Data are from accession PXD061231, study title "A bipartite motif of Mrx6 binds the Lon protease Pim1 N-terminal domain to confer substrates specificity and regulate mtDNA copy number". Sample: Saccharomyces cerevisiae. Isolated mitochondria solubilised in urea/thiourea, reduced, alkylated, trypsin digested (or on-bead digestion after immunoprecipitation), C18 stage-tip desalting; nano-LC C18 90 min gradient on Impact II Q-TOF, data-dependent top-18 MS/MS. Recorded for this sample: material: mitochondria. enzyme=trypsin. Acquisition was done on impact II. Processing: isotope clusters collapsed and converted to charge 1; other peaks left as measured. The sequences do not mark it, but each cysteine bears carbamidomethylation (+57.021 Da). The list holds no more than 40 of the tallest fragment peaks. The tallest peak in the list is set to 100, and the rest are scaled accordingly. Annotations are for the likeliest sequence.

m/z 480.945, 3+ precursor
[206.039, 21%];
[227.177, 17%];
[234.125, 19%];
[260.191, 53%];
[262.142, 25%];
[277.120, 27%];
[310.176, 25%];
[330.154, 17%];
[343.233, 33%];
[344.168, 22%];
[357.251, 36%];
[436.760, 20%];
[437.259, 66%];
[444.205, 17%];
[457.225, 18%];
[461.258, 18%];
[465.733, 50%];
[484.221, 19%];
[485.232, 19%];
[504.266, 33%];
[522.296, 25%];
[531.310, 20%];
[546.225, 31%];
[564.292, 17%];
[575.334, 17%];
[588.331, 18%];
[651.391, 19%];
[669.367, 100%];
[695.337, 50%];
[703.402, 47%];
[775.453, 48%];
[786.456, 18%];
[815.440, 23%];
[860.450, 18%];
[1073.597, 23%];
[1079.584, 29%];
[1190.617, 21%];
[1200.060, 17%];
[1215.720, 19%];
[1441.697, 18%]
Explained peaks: [(343.23, "y3 +PVK"), (1215.72, "y10"), (484.22, "b4-H2O")]
Likeliest peptide: QPFELQIKNPVK, probability 0.60